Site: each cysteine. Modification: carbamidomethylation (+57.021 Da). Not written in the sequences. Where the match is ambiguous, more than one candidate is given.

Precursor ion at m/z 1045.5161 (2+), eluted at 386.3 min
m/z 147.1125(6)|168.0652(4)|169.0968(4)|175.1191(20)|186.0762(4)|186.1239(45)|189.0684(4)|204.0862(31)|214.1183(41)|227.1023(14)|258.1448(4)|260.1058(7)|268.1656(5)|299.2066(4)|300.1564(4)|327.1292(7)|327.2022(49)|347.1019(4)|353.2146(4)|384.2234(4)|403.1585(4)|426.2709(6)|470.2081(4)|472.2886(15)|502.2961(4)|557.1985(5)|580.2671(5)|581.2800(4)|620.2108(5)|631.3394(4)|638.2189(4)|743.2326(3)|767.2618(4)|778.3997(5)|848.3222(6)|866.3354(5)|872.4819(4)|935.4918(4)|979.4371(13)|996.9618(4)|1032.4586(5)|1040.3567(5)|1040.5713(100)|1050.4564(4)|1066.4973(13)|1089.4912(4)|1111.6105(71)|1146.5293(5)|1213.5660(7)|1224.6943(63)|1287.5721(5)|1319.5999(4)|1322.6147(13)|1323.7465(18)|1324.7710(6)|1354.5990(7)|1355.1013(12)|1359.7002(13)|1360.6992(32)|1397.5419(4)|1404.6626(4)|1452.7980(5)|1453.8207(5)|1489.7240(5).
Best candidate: FGSEGCEVIAPALQEIVDR
Assignment confidence: almost certain, 99%
Could also be: none
PTMs: only the fixed ones; Elemental formula: C90H144N24O31S; Theoretical neutral mass: 2089.0150 Da; Intensity explained: 43%; Bonds covered: 9 of 18; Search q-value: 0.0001; Protein match: 2-oxoglutarate dehydrogenase, mitochondrial (TRIADDRAFT_23841, B3RW26); Residues: 248-266; Order not fixed by the main ion series: F1-C6, P11-A12, L13-Q14, I16-D18
Marked peaks:
internal AP	169.0968
y1	175.1191
internal EGC	347.1019
internal IAPA	353.2146
b4-H2O	403.1585
y4	502.2961
b6-H2O	620.2108
y5	631.3394
b6	638.2189
b7	767.2618
b8-H2O	848.3222
b8	866.3354
y7	872.4819
b10-H2O	1032.4586
y9	1040.5713
b10	1050.4564
y10	1111.6105
y11	1224.6943
y12	1323.7465
y13	1452.7980

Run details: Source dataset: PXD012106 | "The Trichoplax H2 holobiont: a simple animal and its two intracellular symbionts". The analysed material came from Trichoplax sp. H2. Sample conditions: material: whole animals. Protease used: trypsin. Instrument: Q Exactive, HCD.